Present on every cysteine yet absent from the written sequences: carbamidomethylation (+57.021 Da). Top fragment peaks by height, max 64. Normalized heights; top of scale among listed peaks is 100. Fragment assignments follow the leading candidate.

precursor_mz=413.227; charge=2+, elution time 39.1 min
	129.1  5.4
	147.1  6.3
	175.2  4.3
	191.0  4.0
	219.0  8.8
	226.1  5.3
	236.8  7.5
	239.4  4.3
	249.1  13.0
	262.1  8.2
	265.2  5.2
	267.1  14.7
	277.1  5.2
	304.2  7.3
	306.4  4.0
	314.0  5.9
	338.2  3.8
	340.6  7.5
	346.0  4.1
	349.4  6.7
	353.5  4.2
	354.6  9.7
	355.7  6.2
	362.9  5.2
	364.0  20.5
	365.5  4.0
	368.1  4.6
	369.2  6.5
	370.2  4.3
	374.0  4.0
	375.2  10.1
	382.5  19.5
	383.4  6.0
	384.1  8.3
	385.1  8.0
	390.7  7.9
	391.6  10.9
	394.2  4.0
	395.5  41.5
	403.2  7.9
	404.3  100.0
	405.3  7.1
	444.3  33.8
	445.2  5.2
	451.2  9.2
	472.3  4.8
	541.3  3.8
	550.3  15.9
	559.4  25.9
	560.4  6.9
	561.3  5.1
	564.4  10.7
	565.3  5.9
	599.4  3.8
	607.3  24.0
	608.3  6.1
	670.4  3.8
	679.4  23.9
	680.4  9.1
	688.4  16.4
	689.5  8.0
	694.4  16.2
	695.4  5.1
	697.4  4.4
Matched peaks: y1 (147.1) | y2 (262.1) | y3 (375.2) | y5 (559.4) | y6 (688.4) | b2 (267.1) | b3 (338.2) | b4 (451.2) | b5 (564.4) | b6 (679.4) | y6-H2O (670.4) | b2-H2O (249.1) | parent-H2O^2 (404.3) | y5+i (560.4) | b6+i (680.4) | y6+i (689.5)
Leading candidate: HEALLDK
Match probability: 98%
Mods: none; Monoisotopic mass: 824.4392 Da; Matched intensity: 40%; Bond coverage: 6 of 6; Source protein: Dipeptidyl-peptidase (MXAN_3774, Q1D5W7); Species: Myxococcus xanthus; Measured neutral mass: 824.439 Da; Order not shown by the fragments: none

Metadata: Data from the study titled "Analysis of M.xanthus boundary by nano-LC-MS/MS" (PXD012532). Sample source (organism): Myxococcus xanthus DK 1622. Sample conditions: strain: DK1622; material: colony cells from interaction zone; medium: CTT agar (1.5%); pairing: wild type with wild type (non-boundary); genotype: wild type. The protease here was trypsin. Instrument used: LTQ Orbitrap Velos. Fragmentation used: CID. Expect fragment mass errors of up to 0.5 m/z.